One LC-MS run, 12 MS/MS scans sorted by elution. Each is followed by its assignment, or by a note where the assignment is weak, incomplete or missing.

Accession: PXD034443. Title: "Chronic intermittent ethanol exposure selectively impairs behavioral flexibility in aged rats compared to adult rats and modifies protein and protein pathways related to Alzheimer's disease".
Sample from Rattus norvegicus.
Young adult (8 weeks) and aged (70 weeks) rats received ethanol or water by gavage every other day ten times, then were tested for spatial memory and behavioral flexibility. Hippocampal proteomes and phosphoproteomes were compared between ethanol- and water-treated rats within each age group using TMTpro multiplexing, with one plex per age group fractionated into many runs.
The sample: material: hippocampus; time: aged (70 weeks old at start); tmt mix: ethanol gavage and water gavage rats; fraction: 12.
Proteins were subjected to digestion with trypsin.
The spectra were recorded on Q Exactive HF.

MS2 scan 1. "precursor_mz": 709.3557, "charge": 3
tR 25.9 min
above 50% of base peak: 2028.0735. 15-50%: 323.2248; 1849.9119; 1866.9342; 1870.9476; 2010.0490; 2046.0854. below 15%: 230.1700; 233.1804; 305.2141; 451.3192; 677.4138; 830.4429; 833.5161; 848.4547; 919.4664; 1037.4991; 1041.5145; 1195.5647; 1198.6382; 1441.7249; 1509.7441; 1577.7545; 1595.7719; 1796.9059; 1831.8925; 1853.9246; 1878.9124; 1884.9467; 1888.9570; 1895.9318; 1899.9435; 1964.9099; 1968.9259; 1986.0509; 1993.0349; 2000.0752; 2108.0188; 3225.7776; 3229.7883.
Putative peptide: (tmtpro)-GRS(ph)QDYSDRPEK(tmtpro)
Posterior probability: 85%
Ion assignments: cleaved tag at 305.2141, y1 at 451.3192, y3 at 677.4138, b5-H3PO4 at 830.4429, y4 at 833.5161, b8-H3PO4 at 1195.5647, y7 at 1198.6382, y9 at 1441.7249, b11-H3PO4 at 1577.7545

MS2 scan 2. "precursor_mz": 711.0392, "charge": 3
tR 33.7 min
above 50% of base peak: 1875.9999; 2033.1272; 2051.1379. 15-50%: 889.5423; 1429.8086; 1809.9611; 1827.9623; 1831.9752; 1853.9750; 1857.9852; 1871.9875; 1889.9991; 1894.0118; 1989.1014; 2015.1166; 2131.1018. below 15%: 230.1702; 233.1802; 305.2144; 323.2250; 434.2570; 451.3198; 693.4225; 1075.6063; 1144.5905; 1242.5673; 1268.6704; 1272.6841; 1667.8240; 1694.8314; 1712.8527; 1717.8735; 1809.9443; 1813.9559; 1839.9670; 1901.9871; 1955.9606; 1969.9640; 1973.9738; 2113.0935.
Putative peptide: (tmtpro)-ETS(ph)PTRGEPVGGQK(tmtpro)
Posterior probability: 70%
Not ruled out: (tmtpro)-ET(ph)SPTRGEPVGGQK(tmtpro) (prob. 10%)
Ion assignments (top candidate): cleaved tag at 305.2144, b1 at 434.2570, y1 at 451.3198, y4 at 693.4225, y6 at 889.5423, y8 at 1075.6063, b8-H3PO4 at 1144.5905, b8 at 1242.5673, y11 at 1429.8086, precursor at 2131.1018

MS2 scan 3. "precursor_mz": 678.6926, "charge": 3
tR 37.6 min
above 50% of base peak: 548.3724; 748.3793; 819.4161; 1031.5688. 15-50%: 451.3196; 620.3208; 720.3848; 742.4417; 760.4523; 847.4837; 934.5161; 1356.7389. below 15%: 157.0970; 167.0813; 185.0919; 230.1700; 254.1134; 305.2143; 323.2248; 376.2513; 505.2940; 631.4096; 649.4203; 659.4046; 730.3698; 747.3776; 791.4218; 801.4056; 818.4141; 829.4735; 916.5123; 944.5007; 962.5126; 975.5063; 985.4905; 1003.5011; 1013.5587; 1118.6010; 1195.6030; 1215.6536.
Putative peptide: (tmtpro)-AEDGAAPSPSSE(-h2o)TPK(tmtpro)
Posterior probability: 65%
Not ruled out: (tmtpro)-AEDGAAPSPSSET(-h2o)PK(tmtpro) (prob. 20%)
Ion assignments (top candidate): internal PS-CO at 157.0970, internal PS-H2O at 167.0813, internal PS at 185.0919, cleaved tag at 305.2143, b1 at 376.2513, y1 at 451.3196, b2 at 505.2940, y2 at 548.3724, b3 at 620.3208, y3-H2O at 631.4096, y3 at 649.4203, a5 at 720.3848, b5-H2O at 730.3698, y4-H2O at 742.4417, b5 at 748.3793, y4 at 760.4523, a6 at 791.4218, b6-H2O at 801.4056, b6 at 819.4161, y5-H2O at 829.4735, y5 at 847.4837, y6-H2O at 916.5123, y6 at 934.5161, a8 at 975.5063, b8-H2O at 985.4905, b8 at 1003.5011, y7-H2O at 1013.5587, y7 at 1031.5688, y8 at 1118.6010, y9 at 1215.6536

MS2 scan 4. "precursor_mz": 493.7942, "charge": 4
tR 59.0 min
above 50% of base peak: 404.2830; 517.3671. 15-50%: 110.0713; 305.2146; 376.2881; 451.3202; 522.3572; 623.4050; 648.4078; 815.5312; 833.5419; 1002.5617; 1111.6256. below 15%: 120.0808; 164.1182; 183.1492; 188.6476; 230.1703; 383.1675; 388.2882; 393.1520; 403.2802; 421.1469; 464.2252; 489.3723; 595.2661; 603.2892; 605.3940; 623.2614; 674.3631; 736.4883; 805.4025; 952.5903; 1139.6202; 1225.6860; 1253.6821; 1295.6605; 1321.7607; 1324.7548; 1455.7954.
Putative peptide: (tmtpro)-VIMVT(-h2o)GDHPITAK(tmtpro)
Posterior probability: 55%
Not ruled out: (tmtpro)-VIMVTGD(-h2o)HPITAK(tmtpro) (prob. 35%)
Ion assignments (top candidate): Imm-H at 110.0713, cleaved tag at 305.2146, a1 at 376.2881, internal T(-h2o)GDH at 393.1520, b1 at 404.2830, y1 at 451.3202, a2 at 489.3723, b2 at 517.3671, y2 at 522.3572, y3-H2O at 605.3940, y3 at 623.4050, b3 at 648.4078, y4 at 736.4883, y5-H2O at 815.5312, y5 at 833.5419, y6-H2O at 952.5903, b7 at 1002.5617, a8 at 1111.6256, b8 at 1139.6202, y9 at 1225.6860, y10 at 1324.7548, y11 at 1455.7954

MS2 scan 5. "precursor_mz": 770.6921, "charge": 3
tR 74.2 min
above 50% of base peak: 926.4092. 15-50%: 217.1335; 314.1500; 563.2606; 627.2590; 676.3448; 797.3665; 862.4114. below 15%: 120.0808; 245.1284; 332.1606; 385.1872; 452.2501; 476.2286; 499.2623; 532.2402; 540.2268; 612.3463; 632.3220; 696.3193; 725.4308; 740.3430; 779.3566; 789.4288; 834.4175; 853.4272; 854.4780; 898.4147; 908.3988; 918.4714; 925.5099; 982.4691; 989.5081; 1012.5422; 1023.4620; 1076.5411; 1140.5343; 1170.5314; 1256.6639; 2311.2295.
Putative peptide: (tmtpro)-M(ox)EDTEPFSAELLSAMM(diox)R
Posterior probability: 50%
Not ruled out: (tmtpro)-M(ox)EDTEPFSAELLSAM(diox)MR (prob. 35%)
Ion assignments (top candidate): Imm-F at 120.0808, internal PF-CO at 217.1335, internal PF at 245.1284, internal PFS-H2O at 314.1500, internal PFS at 332.1606, b1 at 452.2501, internal PFSAE at 532.2402, y4 at 540.2268, y5 at 627.2590, b3-CH4SO at 632.3220, b3 at 696.3193, y6 at 740.3430, b4-H2O at 779.3566, b4 at 797.3665, y7 at 853.4272, b5-CH4SO at 862.4114, a5 at 898.4147, b5-H2O at 908.3988, b5 at 926.4092, y8 at 982.4691, b6 at 1023.4620, y10 at 1140.5343, b7 at 1170.5314

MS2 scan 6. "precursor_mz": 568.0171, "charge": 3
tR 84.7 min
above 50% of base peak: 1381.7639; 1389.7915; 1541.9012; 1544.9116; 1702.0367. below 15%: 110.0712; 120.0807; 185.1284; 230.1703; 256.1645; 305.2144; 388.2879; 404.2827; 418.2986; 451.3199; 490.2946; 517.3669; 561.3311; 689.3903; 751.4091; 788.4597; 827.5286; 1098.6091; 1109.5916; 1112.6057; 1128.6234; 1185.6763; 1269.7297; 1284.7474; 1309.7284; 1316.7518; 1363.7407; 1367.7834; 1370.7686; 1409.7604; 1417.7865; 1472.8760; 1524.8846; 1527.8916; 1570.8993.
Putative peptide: no peptide assigned

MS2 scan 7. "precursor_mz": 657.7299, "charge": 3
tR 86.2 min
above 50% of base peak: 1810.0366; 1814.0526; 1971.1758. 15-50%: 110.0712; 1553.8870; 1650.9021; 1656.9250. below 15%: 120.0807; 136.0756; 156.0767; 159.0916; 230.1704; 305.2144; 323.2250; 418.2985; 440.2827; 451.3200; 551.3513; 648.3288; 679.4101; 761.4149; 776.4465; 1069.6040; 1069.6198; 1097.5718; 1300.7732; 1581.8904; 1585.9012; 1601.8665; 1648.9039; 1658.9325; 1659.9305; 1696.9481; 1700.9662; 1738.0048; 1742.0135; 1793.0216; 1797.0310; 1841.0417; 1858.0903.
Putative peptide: no confident match

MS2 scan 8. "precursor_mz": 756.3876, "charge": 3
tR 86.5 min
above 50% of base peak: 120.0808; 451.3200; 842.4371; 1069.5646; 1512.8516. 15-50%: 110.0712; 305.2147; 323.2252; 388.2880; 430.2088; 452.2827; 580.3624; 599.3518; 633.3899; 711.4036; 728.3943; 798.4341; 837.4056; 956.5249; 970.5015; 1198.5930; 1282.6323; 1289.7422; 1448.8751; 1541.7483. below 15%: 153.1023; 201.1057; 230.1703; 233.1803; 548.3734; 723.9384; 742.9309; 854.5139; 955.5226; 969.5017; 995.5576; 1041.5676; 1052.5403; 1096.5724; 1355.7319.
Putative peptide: (tmtpro)-FFENLNPMGNSMEK(tmtpro) isolated at M+1
Posterior probability: 99%
Ion assignments: Imm-F at 120.0808, cleaved tag at 305.2147, y1 at 451.3200, b1 at 452.2827, y2 at 580.3624, b2 at 599.3518, y3 at 711.4036, b3 at 728.3943, y4 at 798.4341, b4 at 842.4371, b5 at 955.5226, b5 isotope at 956.5249, y6 at 969.5017, y6 isotope at 970.5015, a6 at 1041.5676, b6-NH3 at 1052.5403, b6 at 1069.5646

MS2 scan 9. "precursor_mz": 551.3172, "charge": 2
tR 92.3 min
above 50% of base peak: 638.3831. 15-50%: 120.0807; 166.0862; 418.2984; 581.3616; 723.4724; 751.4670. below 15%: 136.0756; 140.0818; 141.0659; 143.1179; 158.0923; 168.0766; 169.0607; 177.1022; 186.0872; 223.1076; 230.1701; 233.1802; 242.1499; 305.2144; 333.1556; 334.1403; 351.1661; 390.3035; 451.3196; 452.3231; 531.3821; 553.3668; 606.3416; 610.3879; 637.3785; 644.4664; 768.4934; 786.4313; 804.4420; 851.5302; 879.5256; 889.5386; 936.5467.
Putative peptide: (tmtpro)-LYGIQGF
Posterior probability: 99%
Ion assignments: Imm-F at 120.0807, Imm-Y at 136.0756, internal QG-CO at 158.0923, y1 at 166.0862, internal QG at 186.0872, y2 at 223.1076, internal IQ at 242.1499, cleaved tag at 305.2144, y3-H2O at 333.1556, y3-NH3 at 334.1403, y3 at 351.1661, a1 at 390.3035, b1 at 418.2984, a2 at 553.3668, b2 at 581.3616, a3 at 610.3879, b3 at 638.3831, a4 at 723.4724, b4 at 751.4670, a5 at 851.5302, b5 at 879.5256, b6 at 936.5467

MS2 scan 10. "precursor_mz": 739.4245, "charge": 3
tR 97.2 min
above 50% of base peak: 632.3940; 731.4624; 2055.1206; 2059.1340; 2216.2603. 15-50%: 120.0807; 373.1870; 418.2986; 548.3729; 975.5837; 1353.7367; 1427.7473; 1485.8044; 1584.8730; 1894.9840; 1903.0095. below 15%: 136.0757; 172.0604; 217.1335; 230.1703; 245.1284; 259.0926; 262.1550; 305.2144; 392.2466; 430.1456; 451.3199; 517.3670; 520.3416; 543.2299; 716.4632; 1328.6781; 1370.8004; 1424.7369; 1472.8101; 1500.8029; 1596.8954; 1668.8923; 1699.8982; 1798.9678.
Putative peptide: (tmtpro)-LVDVPFQVEFPAPK(tmtpro) and a sodium ion in place of a proton (+21.982 Da), position not fixed by the fragments
Posterior probability: 90%
Ion assignments: Imm-F at 120.0807, internal PF-CO at 217.1335, internal PF at 245.1284, cleaved tag at 305.2144, internal PFQ at 373.1870, b1 at 418.2986, y1 at 451.3199, b2 at 517.3670, y2 at 548.3729, b3 at 632.3940, y4 at 716.4632, b4 at 731.4624, b6 at 975.5837, b9 at 1353.7367, a10 at 1472.8101, y10 at 1485.8044, b10 at 1500.8029, y11 at 1584.8730, b12 at 1668.8923, y12 at 1699.8982, y13 at 1798.9678, precursor at 2216.2603

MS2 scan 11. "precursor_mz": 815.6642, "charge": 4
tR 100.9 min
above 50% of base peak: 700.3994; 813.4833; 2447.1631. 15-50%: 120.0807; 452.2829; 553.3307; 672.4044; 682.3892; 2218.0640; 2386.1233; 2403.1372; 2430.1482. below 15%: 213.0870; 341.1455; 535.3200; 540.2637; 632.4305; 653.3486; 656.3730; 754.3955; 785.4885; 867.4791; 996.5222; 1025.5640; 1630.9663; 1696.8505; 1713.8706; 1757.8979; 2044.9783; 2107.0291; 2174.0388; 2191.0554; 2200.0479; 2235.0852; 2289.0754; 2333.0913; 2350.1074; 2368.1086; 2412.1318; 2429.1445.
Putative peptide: (tmtpro)-FTFIPDQSFDQLLQLQEITLHNNR with a calcium ion in place of two protons (+37.947 Da); the site is not settled
Posterior probability: 90%
Ion assignments: Imm-F at 120.0807, internal PD at 213.0870, internal PDQ at 341.1455, b1 at 452.2829, b2-H2O at 535.3200, y4 at 540.2637, b2 at 553.3307, y5 at 653.3486, a3 at 672.4044, b3-H2O at 682.3892, b3 at 700.3994, y6 at 754.3955, a4 at 785.4885, b4 at 813.4833, y7 at 867.4791, y8 at 996.5222, b6 at 1025.5640, y17 at 2107.0291, y18-NH3 at 2218.0640, y18 at 2235.0852, y19-NH3 at 2333.0913, y19 at 2350.1074, y20-H2O at 2429.1445, y20-NH3 at 2430.1482, y20 at 2447.1631

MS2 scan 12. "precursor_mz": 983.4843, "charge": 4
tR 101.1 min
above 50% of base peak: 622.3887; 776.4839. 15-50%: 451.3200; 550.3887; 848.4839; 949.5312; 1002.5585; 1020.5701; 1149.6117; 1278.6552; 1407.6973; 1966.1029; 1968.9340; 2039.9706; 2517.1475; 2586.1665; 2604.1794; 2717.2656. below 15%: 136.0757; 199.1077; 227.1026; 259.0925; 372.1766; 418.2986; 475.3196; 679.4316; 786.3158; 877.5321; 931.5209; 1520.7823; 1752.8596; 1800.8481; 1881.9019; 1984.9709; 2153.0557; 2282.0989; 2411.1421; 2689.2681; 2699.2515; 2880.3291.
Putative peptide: (tmtpro)-IGFPETAEEELEEIASENSDSIYSSTPEVK(tmtpro) + a sodium ion in place of a proton (+21.982 Da) (site open)
Posterior probability: 90%
Ion assignments: Imm-Y at 136.0757, internal TP at 199.1077, internal PE at 227.1026, internal EE at 259.0925, internal EEL at 372.1766, b1 at 418.2986, y1 at 451.3200, b2 at 475.3196, y2 at 550.3887, b3 at 622.3887, y3 at 679.4316, y4 at 776.4839, b5 at 848.4839, y5 at 877.5321, b6-H2O at 931.5209, b6 at 949.5312, b7-H2O at 1002.5585, b7 at 1020.5701, b8 at 1149.6117, b9 at 1278.6552, b10 at 1407.6973, b11 at 1520.7823, y14 at 1881.9019, y15 at 1968.9340, y16 at 2039.9706, y17 at 2153.0557, y18 at 2282.0989, y19 at 2411.1421, b20 at 2517.1475, b21-H2O at 2586.1665, b21 at 2604.1794, a22 at 2689.2681, b22-H2O at 2699.2515, b22 at 2717.2656, b23 at 2880.3291